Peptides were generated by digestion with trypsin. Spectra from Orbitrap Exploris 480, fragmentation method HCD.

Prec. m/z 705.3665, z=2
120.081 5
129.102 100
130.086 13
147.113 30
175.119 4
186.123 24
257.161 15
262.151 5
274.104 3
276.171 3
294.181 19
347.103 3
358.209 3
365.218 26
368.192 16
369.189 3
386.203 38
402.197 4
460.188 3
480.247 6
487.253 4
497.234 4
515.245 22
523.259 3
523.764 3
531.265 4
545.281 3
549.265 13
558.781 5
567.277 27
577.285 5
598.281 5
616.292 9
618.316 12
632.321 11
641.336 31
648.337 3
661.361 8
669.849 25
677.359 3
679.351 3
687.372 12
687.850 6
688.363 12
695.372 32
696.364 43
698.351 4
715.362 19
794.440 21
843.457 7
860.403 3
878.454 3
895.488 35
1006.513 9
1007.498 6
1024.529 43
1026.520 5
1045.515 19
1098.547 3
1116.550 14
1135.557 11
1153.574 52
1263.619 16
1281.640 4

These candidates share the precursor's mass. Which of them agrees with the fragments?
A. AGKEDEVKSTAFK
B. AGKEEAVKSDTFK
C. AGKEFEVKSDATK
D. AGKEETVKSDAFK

Option D, AGKEETVKSDAFK.

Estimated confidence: 99%
Annotation:
120.081,imm. F
129.102,y1-18
130.086,y1-17
147.113,y1
186.123,internal GK
257.161,b3
274.104,internal SDA
276.171,y2-18
294.181,y2
358.209,a4
365.218,y3
368.192,b4-18
386.203,b4
402.197,internal KSDA
480.247,y4
487.253,a5
497.234,b5-18
515.245,b5
523.259,b10(2+)
523.764,b10(2+) isotope
549.265,y5-18
558.781,b11(2+)
567.277,y5
577.285,y10(2+)
598.281,b6-18
616.292,b6
641.336,y11(2+)
669.849,y12(2+)
677.359,y6-18
687.372,a7
695.372,y6
696.364,parent-18(2+)
715.362,b7
794.440,y7
843.457,b8
878.454,y8-17
895.488,y8
1006.513,y9-18
1007.498,y9-17
1024.529,y9
1045.515,b10
1098.547,b11-18
1116.550,b11
1135.557,y10-18
1153.574,y10
1263.619,b12